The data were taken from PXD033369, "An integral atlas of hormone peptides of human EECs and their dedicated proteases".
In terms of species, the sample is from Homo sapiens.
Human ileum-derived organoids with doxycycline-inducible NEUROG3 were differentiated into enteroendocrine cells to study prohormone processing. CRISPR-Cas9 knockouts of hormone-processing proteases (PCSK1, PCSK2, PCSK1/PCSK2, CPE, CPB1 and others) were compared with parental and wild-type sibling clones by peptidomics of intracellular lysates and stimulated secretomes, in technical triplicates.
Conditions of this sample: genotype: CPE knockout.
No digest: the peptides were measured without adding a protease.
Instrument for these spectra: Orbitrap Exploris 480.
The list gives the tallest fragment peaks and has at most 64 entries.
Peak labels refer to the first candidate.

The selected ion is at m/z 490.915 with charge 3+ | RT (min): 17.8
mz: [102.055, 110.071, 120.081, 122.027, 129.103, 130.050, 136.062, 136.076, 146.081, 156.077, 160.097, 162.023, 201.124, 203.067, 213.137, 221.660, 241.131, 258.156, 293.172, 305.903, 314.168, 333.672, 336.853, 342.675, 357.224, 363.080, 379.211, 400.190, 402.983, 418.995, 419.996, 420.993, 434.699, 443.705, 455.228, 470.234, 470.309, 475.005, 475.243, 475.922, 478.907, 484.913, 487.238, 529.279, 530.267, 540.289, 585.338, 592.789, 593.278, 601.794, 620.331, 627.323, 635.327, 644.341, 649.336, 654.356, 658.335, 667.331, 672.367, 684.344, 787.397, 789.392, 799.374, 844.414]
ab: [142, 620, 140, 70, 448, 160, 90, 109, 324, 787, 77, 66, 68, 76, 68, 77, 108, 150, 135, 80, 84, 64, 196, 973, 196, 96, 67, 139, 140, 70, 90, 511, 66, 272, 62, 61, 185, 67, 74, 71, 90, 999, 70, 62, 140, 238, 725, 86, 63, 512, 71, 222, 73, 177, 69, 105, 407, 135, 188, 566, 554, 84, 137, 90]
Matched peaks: y(1) +H 156.08, y(3)²⁺ +RL 213.14, y(4) +D 540.29, y(5) +S 627.32, y(5)²⁺ 314.17, y(6) +G 684.34, y(6)²⁺ 342.68, y(7) +D 799.37, y(7)²⁺ 400.19, y(8)²⁺ +S 443.71, b(2) +TR 258.16, b(3) +V 357.22, b(4) +L 470.31, b(5) +D 585.34, b(5)²⁺ 293.17, b(6) +S 672.37, b(7) +D 787.40, b(8) +G 844.41, b(11)²⁺ +SDR 601.79, b(12)²⁺ +L 658.34, y(6)-H2O²⁺ 333.67, y(8)-H2O²⁺ 434.70, b(2)-NH3 241.13, b(6)-H2O 654.36, b(11)-H2O²⁺ 592.79, b(11)-NH3²⁺ 593.28, b(12)-H2O²⁺ 649.34, parent-H2O³⁺ 484.91, internal DS 203.07, imm. H 110.07
Leading candidate: TRVLDSDGSDRLH [near certain, 99%]
Modified residues: none; Molecular formula: C59H99N21O23; Calculated monoisotopic mass: 1469.7223 Da; Bond coverage: 11 of 12; Protein match: BAR/IMD domain-containing adapter protein 2 (BAIAP2, Q9UQB8); Species: Homo sapiens; Residues whose order the peaks leave open: T1-R2